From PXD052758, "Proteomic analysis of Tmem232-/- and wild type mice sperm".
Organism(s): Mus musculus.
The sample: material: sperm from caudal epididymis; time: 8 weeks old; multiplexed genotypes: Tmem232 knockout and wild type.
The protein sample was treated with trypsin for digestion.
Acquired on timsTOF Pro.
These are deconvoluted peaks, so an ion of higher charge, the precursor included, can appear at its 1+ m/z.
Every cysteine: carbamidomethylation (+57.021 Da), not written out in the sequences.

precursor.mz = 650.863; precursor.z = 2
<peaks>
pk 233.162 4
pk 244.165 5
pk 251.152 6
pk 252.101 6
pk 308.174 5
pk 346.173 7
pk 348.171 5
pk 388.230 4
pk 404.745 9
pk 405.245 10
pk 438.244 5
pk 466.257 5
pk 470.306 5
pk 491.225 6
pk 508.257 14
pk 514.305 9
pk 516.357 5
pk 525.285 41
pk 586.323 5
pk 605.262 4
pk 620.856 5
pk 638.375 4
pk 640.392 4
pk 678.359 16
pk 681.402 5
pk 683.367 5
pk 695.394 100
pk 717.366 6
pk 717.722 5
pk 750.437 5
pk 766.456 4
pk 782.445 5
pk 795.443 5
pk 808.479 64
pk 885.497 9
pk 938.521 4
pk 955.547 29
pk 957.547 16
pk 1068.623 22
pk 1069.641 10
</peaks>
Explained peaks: 388.23 = y3 +NVR, 525.29 = y4 +H, 638.38 = y5 +L, 695.39 = y6 +G, 808.48 = y7 +L, 404.75 = y7²⁺, 955.55 = y8 +F, 1068.62 = y9 +L, 346.17 = b3 +TML, 508.26 = y4-NH3, 678.36 = y6-NH3, 938.52 = y8-NH3, 251.15 = internal-LH, 308.17 = internal-GLH, 405.25 = y7²⁺ M+1
Peptide candidates: {"TMLFLGLHNVR": "very high"}
Modifications: none
Formula: C59H97N17O14S
Calculated mass: 1299.7122 Da
Intensity explained: 69%
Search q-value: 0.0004
Protein match: Aspartate--tRNA ligase, cytoplasmic (Dars1, Q922B2)
Protein's organism: Mus musculus
Neutral mass: 1299.711 Da
Peptide ends: one end was not made by the enzyme